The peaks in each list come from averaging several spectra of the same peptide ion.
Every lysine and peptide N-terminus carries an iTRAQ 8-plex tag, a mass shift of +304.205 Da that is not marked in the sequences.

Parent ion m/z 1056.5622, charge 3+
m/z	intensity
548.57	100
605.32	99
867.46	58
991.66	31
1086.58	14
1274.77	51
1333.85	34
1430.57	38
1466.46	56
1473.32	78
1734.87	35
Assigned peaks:
- 548.57: y2
- 605.32: y3
- 867.46: b13++
- 991.66: y7
- 1086.58: y8-H2O
- 1274.77: b9
Proposed sequence: YSGISYADLFQLASATAIEEAGGPK
Assignment confidence: toss-up

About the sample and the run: The biological material was derived from Arabidopsis thaliana. Which fragmentation method? CID. Fragment m/z values are accurate only to about 0.5.